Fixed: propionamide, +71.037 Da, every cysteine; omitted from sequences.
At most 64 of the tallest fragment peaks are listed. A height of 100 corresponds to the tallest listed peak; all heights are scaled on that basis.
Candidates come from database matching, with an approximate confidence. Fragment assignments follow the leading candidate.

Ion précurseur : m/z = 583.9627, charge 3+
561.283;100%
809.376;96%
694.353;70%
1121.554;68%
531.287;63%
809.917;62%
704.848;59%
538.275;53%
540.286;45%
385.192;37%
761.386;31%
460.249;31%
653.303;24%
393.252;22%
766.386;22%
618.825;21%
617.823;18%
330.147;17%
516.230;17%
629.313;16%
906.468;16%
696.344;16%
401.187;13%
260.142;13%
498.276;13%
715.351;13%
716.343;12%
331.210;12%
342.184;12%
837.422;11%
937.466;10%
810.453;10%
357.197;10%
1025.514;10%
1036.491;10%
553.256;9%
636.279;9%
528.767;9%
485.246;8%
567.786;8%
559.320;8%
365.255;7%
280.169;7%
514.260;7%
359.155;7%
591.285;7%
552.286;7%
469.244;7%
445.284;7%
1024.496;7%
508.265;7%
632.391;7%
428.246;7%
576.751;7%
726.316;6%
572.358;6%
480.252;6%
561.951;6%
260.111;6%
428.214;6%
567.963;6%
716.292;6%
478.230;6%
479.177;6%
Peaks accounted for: 331.210 y3, 460.249 y4, 531.287 y5, 694.353 y6, 809.376 y7, 937.466 y8, 469.244 y8²⁺, 1024.496 y9, 1121.554 y10, 561.283 y10²⁺, 617.823 y11²⁺, 704.848 y12²⁺, 761.386 y13²⁺, 809.917 y14²⁺, 342.184 b3, 516.230 b4, 629.313 b5, 528.767 b9²⁺, 514.260 y5-NH3, 552.286 y10-H2O²⁺, 696.344 y12-NH3²⁺, 385.192 internal PIC, 428.214 internal PSKD, 478.230 internal KDYA, 479.177 internal DYAE, 498.276 internal PICL
Proposed peptide: MPICLPSKDYAEVGR
Reliability: near certain, 99%
Formula: C76H124N20O23S2
Matched intensity: 62%
Cleavages seen: 12 of 14
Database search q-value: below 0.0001
From protein: Haptoglobin (HP, P00738)
Residues: 263-277
Species: Homo sapiens
Cleavage: one end was not made by the enzyme
Order not shown by the fragments: V13-R15

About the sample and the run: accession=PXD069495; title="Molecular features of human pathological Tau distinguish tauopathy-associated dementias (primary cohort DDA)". Sample from Homo sapiens. Recorded for this sample: material: cerebral cortex; clinical group: chronic traumatic encephalopathy; extract: sarkosyl-insoluble fraction. The digest was prepared with trypsin. Recorded on timsTOF Pro.